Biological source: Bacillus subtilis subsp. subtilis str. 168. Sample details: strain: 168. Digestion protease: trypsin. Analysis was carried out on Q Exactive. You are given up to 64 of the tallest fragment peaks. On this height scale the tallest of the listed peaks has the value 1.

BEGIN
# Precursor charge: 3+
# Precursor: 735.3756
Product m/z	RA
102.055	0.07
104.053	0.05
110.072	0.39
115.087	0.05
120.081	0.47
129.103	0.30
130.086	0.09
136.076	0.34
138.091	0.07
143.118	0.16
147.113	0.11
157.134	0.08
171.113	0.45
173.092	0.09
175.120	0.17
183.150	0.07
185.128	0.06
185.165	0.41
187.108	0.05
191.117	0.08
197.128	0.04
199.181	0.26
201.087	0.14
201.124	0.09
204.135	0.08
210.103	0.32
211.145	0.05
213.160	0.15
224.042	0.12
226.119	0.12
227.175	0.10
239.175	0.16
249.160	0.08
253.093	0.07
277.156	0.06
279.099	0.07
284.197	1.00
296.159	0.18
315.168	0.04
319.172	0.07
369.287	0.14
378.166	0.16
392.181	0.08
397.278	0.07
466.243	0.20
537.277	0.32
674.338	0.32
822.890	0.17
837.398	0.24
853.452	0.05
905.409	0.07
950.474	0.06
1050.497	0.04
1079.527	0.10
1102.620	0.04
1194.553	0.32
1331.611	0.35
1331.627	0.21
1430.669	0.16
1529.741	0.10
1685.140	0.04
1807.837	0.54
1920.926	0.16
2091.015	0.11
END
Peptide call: IGLIYDVVHDELYHAFSGR 0.99
Formula: C102H150N26O29
Precursor error: -0.6 ppm
Intensity explained: 68%
Source protein: Inositol-1-monophosphatase (suhB, Q45499)
Protein positions: 116-134
Organism: Bacillus subtilis
Observed mass: 2203.105 Da
Residues whose order the peaks leave open: S17-G18
Peak assignments:
| m/z | ion |
|---|---|
| 284.197 | b3 |
| 1807.837 | y15 |
| 120.081 | imm F |
| 171.113 | b2 |
| 110.072 | imm H |
| 1331.611 | y11 |
| 136.076 | imm Y |
| 1194.553 | y10 |
| 674.338 | y6 |
| 537.277 | y5 |
| 199.181 | internal-LI-CO |
| 837.398 | y7 |
| 466.243 | y4 |
| 175.120 | y1 |
| 822.890 | y14(2+) |
| 1430.669 | y12 |
| 1920.926 | y16 |
| 143.118 | a2 |
| 378.166 | internal-YDV |
| 369.287 | a4 |
| 2091.015 | y18 |
| 1529.741 | y13 |
| 227.175 | internal-LI |
| 1079.527 | y9 |
| 249.160 | internal-IY-CO |
| 392.181 | internal-IYD |
| 102.055 | imm E |
| 397.278 | b4 |
| 279.099 | internal-YD |
| 253.093 | internal-HD |
| 319.172 | y3 |
| 950.474 | y8 |
| 277.156 | internal-IY |